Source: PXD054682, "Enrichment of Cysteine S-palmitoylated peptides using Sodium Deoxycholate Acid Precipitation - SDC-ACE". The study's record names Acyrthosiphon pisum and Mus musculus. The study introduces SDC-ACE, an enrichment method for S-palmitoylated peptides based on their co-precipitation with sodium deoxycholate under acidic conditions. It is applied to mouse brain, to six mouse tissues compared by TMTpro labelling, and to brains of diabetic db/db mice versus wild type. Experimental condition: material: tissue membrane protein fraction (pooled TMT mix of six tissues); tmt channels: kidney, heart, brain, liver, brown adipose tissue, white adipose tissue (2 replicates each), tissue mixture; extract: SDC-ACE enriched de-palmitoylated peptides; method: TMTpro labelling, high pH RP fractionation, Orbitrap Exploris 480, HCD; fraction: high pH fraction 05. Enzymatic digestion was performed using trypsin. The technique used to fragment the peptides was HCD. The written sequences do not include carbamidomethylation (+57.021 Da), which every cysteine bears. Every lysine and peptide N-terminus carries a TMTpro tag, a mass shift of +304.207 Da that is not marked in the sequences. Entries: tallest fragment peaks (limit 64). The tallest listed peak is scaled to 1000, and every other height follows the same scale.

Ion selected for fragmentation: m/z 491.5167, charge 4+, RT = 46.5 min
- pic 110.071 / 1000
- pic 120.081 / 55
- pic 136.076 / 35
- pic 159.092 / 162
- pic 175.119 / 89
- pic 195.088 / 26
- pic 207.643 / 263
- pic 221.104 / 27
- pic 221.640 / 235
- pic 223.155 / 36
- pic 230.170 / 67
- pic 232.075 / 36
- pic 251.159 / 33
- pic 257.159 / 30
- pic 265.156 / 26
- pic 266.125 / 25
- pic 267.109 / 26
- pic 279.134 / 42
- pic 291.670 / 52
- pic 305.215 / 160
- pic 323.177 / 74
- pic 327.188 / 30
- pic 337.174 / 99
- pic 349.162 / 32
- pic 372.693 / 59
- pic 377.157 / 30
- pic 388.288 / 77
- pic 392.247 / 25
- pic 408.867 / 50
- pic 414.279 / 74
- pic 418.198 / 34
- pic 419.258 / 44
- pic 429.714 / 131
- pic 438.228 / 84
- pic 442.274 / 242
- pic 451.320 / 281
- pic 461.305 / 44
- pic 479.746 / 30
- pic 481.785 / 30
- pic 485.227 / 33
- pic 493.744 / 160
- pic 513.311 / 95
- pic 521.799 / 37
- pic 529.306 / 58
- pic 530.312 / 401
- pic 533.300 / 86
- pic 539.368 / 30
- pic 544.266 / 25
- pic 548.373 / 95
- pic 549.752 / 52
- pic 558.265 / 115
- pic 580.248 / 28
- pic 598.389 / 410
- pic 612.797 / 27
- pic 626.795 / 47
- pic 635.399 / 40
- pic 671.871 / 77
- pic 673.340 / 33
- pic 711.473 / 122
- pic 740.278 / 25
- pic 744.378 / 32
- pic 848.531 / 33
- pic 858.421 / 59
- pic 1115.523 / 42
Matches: {"HACANQEHIFK": 0.99}
PTMs: only the fixed ones | Elemental formula: C74[13C]14H137N21[15N]4O23S | Bonds covered: 10 of 10 | Protein match: Agrin (Agrn, A2ASQ1) | Residues: 196-206 | Order not shown by the fragments: none
Fragment matches:
110.07  immonium H
120.08  immonium F
221.64  b1^2
232.08  int(AC)
257.16  b2^2
267.11  int(EH)
305.22  tag ion
337.17  b3^2
372.69  b4^2
414.28  a1
418.20  b8^3
429.71  b5^2
442.27  b1
451.32  y1
485.23  b6-NH3^2
493.74  b6^2
513.31  b2
549.75  b7-NH3^2
558.27  b7^2
598.39  y2
626.80  b8^2
673.34  b3
711.47  y3
744.38  b4
848.53  y4
858.42  b5
1115.52  b7